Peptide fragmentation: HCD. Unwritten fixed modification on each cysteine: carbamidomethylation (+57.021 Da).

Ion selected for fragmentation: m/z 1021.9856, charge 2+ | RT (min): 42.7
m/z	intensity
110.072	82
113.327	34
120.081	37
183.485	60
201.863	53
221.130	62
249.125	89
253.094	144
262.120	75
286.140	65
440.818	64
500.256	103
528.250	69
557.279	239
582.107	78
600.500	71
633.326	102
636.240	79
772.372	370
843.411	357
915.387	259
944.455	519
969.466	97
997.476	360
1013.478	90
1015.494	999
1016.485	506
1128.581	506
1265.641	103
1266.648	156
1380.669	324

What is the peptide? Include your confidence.
1. TFEDAVDHLATASQGPGGGGR (confidence 99%)

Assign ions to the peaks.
{"1015.494": "y(12)", "944.455": "y(11)", "1128.581": "y(13)", "772.372": "y(9)", "997.476": "y(12)-H2O", "843.411": "y(10)", "1380.669": "y(15)", "915.387": "b(8)", "557.279": "y(7)", "1266.648": "y(14) iso1", "253.094": "int. DH", "1265.641": "y(14)", "500.256": "y(6)", "633.326": "y(14)++", "1013.478": "p-NH3++", "249.125": "b(2)", "110.072": "immonium H", "286.140": "int. DAV", "221.130": "a(2)", "120.081": "immonium F"}

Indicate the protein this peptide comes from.
TBC1 domain family member 25 (TBC1D25, Q3MII6), residues 480 to 500.